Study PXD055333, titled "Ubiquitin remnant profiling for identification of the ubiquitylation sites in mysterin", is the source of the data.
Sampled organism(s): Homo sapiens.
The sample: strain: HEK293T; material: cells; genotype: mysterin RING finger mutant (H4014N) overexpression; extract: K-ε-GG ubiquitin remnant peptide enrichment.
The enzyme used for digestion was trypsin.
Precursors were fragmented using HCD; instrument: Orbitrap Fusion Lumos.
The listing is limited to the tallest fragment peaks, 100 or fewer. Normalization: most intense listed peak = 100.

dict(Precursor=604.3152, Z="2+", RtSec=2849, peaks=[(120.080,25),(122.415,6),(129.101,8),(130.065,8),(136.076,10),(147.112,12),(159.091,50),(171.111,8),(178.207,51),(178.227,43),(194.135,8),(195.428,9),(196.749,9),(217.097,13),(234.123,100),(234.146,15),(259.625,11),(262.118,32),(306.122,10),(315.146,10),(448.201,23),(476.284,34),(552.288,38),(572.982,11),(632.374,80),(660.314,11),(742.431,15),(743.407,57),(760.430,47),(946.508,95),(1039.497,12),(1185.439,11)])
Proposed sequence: NFWQGVK[+114.0429]SK (prob. 99%)
Calculated mass: 1206.6146 Da | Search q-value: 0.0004 | Residues the ladder does not order: N1-F2, G5-V6
Peak labels: imm. F = 120.080, y1-H2O+ = 129.101, y1+ = 147.112, imm. W = 159.091, a2+ = 234.123, y2+ = 234.146, b2+ = 262.118, internal-WQ = 315.146, b3+ = 448.201, y3+ = 476.284, y5+ = 632.374, y6-H2O+ = 742.431, y6-NH3+ = 743.407, y6+ = 760.430, y7+ = 946.508